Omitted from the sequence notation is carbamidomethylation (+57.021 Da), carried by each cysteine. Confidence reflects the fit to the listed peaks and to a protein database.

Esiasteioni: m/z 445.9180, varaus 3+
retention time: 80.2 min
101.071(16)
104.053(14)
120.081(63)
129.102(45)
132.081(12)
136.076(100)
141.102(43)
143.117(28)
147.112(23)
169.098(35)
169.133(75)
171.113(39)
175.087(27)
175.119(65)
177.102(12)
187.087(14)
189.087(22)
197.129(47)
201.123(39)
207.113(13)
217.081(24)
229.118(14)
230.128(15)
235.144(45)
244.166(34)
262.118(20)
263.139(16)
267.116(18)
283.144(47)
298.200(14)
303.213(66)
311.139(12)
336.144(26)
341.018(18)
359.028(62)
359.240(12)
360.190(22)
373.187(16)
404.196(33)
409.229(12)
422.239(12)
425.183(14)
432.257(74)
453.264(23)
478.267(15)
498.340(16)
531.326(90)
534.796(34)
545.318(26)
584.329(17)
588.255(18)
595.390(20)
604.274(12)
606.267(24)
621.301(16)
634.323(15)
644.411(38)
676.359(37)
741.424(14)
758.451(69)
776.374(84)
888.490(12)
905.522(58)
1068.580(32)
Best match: APVYFNLVEKR
Reliability: 99%
Molecular formula: C63H98N16O16 | Matched intensity: 60% | Bonds covered: 10 of 10 | Neutral mass: 1334.732 Da | Residues whose order the peaks leave open: none
Peak assignments: 120.081 is imm. F; 136.076 is imm. Y; 141.102 is a2; 169.098 is b2; 169.133 is internal-PV-CO; 175.119 is y1; 197.129 is internal-PV; 201.123 is internal-VE-CO; 229.118 is internal-VE; 235.144 is internal-VY-CO; 262.118 is internal-FN; 263.139 is internal-VY; 283.144 is internal-YF-CO; 303.213 is y2; 311.139 is internal-YF; 360.190 is internal-PVY; 422.239 is y10+++; 425.183 is internal-YFN; 432.257 is y3; 453.264 is y7++; 531.326 is y4; 534.796 is y8++; 584.329 is y9++; 621.301 is internal-PVYFN; 644.411 is y5; 741.424 is y6-NH3; 758.451 is y6; 888.490 is y7-NH3; 905.522 is y7; 1068.580 is y8

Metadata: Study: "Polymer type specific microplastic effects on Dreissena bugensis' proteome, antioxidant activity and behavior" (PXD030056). Origin (species): Dreissena rostriformis bugensis. Recorded for this sample: material: digestive gland. The enzyme used for digestion was trypsin. Acquisition was done on Q Exactive HF-X.